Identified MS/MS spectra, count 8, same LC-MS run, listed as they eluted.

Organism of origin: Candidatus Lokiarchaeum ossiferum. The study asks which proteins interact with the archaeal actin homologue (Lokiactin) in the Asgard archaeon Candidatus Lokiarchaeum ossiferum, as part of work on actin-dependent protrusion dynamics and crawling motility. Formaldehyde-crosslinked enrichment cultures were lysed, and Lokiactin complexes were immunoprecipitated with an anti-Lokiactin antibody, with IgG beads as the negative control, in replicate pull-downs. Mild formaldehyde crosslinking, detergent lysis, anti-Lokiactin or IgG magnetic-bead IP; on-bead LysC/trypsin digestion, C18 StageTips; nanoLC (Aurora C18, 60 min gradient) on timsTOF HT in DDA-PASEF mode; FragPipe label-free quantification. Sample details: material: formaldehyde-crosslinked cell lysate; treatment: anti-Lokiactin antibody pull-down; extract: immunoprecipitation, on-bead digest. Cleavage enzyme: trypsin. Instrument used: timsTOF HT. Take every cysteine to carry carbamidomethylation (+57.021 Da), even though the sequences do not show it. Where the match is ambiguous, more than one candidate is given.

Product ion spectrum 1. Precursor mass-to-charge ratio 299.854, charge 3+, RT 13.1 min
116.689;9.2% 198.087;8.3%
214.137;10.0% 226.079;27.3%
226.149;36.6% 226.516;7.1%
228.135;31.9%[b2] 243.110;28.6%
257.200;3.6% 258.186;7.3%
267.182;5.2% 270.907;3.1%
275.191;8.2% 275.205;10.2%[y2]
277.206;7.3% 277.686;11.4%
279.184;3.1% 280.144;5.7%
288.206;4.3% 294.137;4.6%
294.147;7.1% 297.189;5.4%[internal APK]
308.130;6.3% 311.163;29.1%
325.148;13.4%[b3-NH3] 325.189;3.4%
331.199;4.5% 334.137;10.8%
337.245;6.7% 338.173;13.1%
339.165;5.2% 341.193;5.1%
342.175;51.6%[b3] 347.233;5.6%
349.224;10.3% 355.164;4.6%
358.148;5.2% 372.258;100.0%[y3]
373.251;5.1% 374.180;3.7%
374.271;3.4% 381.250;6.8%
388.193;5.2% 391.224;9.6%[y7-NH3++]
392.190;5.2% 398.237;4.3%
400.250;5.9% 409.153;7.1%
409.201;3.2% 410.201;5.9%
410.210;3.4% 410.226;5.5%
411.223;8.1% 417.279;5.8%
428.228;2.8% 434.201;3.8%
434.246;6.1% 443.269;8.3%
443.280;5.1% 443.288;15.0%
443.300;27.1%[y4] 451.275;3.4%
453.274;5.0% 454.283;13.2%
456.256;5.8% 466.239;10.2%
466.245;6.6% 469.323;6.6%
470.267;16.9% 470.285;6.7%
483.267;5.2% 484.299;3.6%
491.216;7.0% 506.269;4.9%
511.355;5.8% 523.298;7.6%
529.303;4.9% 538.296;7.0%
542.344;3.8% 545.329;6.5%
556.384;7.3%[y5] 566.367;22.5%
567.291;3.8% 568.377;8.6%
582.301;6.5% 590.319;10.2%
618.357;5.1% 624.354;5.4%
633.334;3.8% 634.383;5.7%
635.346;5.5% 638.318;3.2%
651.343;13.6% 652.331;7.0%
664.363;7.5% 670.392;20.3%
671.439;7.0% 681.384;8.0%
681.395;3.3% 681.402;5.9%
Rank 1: VQNIAPKK, probable
Calculated monoisotopic mass: 896.5444 Da; Source protein: CR-type domain-containing protein (NEF87_000991, A0ABY6HMQ9); Measured neutral mass: 896.540 Da

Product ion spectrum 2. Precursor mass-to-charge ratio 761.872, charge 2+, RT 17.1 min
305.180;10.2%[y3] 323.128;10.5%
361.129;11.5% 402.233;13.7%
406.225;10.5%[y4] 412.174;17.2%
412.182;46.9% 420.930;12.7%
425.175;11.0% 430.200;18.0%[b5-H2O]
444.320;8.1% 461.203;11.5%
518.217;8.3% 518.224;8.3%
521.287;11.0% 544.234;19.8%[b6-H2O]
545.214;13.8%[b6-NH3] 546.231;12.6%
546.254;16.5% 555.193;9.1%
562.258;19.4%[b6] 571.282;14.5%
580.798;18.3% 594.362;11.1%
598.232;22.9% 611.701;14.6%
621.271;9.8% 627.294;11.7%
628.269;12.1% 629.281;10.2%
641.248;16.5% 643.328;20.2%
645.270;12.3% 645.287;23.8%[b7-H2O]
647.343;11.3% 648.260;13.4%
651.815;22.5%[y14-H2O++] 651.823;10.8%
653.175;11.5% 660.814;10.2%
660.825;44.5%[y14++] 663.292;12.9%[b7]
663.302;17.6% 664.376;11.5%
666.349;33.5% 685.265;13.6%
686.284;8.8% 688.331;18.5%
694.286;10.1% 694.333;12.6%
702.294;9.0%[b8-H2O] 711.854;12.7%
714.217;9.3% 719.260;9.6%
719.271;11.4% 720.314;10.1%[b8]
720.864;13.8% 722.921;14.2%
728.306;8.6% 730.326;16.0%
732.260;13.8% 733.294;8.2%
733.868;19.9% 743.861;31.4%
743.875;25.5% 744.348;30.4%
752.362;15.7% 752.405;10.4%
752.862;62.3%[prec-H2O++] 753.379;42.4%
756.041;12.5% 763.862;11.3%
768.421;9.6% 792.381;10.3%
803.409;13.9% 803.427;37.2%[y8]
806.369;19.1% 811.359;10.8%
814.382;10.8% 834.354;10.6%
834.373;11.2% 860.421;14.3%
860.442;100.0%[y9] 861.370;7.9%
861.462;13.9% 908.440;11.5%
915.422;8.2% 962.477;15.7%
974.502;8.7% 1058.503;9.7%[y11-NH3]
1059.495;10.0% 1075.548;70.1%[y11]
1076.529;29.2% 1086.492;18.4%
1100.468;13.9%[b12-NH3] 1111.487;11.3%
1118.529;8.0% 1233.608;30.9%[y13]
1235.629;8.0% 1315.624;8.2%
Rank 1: TTSGTNTGPSNVTSAK, confident
Calculated monoisotopic mass: 1521.7271 Da; Source protein: Zinc-ribbon domain-containing protein (NEF87_002621, A0ABY6HUS2); Measured neutral mass: 1521.729 Da

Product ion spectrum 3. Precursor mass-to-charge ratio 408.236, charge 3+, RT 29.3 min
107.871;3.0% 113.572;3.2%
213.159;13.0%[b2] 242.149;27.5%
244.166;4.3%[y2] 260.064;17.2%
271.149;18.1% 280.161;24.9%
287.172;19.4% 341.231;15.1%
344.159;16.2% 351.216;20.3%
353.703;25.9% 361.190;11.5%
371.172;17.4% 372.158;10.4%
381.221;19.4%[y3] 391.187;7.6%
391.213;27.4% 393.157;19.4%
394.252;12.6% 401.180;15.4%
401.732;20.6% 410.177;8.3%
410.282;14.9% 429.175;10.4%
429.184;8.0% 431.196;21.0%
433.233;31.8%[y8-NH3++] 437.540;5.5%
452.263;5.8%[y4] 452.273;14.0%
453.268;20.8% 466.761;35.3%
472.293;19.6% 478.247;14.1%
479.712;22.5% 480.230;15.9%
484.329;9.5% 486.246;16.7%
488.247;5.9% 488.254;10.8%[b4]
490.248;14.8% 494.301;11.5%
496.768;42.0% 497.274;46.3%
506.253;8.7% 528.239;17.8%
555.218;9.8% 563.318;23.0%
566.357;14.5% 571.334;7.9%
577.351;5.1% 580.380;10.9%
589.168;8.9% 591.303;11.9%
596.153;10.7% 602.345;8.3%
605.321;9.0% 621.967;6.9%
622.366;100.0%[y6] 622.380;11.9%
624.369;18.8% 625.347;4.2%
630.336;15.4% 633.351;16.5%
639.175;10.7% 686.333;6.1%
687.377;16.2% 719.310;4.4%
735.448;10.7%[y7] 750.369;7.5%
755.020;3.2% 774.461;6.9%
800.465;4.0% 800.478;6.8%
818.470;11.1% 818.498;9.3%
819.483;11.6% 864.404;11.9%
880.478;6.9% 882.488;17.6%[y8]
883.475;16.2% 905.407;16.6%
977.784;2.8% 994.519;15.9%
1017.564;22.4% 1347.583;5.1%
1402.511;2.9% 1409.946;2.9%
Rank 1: VLQM[Oxidation]IGIAHPK, confident
Calculated monoisotopic mass: 1221.6904 Da; Source protein: Butyrate:acetyl-CoA coenzyme A-transferase (NEF87_002049, A0ABY6HTJ0); Measured neutral mass: 1221.686 Da

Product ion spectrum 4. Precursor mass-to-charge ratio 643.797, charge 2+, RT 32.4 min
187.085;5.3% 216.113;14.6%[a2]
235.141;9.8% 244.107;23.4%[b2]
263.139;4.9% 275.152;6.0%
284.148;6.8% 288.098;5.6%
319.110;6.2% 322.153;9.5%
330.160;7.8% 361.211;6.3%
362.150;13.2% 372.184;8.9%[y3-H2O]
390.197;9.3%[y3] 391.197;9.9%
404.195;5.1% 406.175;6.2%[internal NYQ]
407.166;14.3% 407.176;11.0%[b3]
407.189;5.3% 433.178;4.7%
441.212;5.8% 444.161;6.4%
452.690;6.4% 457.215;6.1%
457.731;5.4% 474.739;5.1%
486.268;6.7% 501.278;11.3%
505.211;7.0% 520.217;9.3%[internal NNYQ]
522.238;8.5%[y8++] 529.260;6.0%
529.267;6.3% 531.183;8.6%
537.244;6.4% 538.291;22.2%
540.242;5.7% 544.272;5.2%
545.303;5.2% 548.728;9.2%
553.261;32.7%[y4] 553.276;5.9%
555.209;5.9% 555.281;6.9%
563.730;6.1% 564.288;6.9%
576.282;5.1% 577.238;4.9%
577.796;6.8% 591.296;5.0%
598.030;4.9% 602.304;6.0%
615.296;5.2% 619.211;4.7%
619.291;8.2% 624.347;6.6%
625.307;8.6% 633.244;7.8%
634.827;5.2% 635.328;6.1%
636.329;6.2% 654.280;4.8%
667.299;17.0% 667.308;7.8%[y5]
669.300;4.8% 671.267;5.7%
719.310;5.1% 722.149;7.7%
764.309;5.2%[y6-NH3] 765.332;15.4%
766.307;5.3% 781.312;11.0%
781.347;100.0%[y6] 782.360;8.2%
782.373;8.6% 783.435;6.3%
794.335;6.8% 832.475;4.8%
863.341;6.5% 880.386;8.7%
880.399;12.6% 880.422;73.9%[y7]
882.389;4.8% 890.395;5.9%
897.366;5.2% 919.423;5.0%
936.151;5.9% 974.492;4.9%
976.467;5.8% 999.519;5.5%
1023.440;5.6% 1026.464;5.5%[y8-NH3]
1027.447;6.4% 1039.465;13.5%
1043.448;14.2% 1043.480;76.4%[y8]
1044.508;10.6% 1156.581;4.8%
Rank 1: GWYVNNYQDK, confident
Calculated monoisotopic mass: 1285.5728 Da; Source protein: Chromosome partition protein Smc (NEF87_002809, A0ABY6HSN6); Measured neutral mass: 1285.579 Da

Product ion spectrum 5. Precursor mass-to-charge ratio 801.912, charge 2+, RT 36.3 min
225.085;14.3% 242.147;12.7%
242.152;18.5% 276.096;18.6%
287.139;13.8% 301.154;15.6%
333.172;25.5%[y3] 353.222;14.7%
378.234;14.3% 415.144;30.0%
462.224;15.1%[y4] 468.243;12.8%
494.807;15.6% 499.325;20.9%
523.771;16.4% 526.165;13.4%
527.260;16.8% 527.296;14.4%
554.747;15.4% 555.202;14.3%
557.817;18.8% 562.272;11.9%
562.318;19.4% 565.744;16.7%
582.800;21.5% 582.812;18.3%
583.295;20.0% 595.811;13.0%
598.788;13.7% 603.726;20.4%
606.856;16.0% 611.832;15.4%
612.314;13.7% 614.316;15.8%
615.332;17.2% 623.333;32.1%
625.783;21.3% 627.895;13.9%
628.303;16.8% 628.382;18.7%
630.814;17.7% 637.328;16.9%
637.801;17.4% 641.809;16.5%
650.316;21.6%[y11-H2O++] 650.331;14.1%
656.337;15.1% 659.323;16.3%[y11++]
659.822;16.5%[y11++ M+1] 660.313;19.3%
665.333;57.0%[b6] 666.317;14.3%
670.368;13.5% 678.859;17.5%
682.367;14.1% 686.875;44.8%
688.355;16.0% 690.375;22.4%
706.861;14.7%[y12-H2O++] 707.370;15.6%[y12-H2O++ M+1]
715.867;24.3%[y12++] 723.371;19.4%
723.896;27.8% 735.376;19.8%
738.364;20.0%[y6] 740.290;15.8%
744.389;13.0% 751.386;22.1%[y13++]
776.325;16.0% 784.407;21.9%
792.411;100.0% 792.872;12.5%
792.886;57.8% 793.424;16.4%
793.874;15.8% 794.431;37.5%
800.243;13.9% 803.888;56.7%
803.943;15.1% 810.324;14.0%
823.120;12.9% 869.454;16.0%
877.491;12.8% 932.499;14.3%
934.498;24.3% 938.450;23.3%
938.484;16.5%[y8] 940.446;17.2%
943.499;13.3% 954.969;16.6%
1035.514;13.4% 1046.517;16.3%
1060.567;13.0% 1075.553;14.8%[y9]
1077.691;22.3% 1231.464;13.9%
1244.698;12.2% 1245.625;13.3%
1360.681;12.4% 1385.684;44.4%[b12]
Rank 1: TALQNHLSYLEDAK, probable
Calculated monoisotopic mass: 1601.8049 Da; Source protein: HTH arsR-type domain-containing protein (NEF87_001529, A0ABY6HRP7); Measured neutral mass: 1601.809 Da

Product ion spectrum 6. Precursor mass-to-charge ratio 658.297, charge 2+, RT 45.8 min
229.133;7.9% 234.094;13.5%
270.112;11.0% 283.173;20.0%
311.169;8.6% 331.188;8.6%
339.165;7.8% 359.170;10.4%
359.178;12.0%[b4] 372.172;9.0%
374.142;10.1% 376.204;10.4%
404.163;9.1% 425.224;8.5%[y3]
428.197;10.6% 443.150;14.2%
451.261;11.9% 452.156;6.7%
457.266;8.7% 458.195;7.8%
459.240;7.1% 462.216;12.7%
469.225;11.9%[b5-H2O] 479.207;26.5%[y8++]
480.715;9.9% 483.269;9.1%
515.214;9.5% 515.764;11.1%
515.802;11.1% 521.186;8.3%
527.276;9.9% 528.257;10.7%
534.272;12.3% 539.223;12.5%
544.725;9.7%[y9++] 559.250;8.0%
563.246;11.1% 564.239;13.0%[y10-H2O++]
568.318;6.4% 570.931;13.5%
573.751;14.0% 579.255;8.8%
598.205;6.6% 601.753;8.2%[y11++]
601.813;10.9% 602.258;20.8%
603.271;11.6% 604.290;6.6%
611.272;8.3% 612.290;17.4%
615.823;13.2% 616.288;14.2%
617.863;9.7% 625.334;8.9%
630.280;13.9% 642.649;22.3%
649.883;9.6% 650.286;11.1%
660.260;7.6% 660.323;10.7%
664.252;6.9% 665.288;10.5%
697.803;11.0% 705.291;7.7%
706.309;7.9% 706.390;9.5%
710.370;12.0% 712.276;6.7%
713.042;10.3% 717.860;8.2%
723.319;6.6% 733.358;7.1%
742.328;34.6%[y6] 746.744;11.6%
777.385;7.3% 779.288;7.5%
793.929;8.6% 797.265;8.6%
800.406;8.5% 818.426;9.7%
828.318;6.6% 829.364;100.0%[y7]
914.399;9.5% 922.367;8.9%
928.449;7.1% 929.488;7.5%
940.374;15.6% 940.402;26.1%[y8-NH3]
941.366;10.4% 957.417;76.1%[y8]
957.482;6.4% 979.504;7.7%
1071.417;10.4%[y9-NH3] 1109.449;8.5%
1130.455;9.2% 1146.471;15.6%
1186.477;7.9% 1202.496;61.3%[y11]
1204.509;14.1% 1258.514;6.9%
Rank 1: LGGMQSMGEMFK, confident
Calculated monoisotopic mass: 1314.5771 Da; Source protein: peptidylprolyl isomerase (NEF87_003691, A0ABY6HVI2); Measured neutral mass: 1314.579 Da

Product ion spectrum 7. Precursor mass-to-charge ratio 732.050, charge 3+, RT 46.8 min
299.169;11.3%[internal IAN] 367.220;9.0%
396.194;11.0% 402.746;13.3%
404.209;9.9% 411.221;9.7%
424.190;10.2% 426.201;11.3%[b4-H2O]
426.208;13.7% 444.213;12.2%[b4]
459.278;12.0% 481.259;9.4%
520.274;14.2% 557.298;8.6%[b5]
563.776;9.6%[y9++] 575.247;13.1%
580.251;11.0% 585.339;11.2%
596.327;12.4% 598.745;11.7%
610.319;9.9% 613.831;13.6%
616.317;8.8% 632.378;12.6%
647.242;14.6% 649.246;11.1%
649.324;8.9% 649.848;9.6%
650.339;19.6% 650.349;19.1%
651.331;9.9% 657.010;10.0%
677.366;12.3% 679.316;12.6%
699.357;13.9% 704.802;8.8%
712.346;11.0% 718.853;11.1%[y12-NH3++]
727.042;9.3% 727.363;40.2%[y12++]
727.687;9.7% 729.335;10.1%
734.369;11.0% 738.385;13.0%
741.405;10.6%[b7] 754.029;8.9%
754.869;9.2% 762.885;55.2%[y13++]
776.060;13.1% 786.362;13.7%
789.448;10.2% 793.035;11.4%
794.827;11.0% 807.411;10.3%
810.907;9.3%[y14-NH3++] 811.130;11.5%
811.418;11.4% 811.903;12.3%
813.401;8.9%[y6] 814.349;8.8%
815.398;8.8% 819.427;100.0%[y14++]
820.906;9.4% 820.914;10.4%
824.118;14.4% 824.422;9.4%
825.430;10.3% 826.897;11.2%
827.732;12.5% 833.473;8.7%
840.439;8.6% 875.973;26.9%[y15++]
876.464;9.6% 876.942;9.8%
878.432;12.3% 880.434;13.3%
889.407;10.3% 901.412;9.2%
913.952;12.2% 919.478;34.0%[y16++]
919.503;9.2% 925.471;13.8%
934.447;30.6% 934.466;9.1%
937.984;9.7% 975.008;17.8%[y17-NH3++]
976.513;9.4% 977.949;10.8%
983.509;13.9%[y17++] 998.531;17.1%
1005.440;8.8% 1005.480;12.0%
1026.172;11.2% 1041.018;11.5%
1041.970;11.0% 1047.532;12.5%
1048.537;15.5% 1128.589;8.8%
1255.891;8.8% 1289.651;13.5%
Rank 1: VEQSIIANNVEIADHCIIR, probable
Calculated monoisotopic mass: 2193.1212 Da; Source protein: Bifunctional protein GlmU (NEF87_004029, A0ABY6HZ72); Measured neutral mass: 2193.128 Da

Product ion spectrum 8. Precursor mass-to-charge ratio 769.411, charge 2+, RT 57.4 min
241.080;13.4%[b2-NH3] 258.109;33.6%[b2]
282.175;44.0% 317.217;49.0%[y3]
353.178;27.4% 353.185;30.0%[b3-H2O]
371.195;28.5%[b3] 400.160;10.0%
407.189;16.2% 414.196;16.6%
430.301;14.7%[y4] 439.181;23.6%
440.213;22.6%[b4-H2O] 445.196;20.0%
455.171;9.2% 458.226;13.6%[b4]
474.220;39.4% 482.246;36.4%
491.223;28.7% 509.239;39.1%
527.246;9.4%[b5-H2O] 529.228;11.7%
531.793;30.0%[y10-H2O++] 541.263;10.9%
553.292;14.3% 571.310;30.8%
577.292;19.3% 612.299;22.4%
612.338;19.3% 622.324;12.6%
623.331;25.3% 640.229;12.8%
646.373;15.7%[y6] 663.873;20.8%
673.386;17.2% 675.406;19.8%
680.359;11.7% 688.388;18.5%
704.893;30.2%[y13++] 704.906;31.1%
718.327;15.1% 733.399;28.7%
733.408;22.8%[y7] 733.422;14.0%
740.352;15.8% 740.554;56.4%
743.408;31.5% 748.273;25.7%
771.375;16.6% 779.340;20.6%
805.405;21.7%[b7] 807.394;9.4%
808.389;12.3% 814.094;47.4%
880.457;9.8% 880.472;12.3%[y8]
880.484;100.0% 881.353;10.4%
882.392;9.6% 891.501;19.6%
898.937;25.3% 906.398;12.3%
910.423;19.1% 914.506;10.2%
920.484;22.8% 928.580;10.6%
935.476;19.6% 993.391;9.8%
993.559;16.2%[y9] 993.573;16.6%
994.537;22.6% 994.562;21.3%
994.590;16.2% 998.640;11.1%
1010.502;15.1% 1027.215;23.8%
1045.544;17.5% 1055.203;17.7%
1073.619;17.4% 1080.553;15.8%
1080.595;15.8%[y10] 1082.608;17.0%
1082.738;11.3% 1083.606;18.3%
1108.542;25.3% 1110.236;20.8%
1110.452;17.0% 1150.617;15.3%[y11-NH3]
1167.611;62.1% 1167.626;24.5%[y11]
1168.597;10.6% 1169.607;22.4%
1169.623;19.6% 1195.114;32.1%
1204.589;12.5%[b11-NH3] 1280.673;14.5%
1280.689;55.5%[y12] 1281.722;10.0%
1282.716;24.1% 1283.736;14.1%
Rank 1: EQLSSIFSDTIGLK, confident
Calculated monoisotopic mass: 1536.8035 Da; Source protein: Uncharacterized protein (NEF87_000113, A0ABY6HJZ6); Measured neutral mass: 1536.807 Da